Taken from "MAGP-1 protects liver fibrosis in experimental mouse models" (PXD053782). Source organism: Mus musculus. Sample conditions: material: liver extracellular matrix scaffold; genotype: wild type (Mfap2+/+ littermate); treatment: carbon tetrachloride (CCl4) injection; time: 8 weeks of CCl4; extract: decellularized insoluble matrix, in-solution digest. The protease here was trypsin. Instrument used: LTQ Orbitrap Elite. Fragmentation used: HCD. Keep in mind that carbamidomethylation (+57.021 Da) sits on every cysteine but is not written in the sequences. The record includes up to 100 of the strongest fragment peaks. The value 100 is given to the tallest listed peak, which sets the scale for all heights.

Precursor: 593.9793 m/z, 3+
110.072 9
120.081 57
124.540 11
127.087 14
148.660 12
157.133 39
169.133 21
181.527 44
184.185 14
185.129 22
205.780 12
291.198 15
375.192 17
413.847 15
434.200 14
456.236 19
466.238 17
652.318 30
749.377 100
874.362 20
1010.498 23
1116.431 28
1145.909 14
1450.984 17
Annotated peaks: y5 (652.318) | y6 (749.377) | y6 2+ (375.192) | y8 (1010.498) | b2 (185.129) | a2 (157.133) | imm F (120.081)
Proposed sequence: AIAQSSVIFNPCLFGR (confidence 90%)
Modified residues: only the fixed ones
Chemical formula: C80H126N22O22S
Calculated mass: 1778.9138 Da
Error: +1.3 ppm
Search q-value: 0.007
Precursor neutral mass: 1778.916 Da
Order not fixed by the main ion series: A1-I2, A3-I8, F9-N10, C12-R16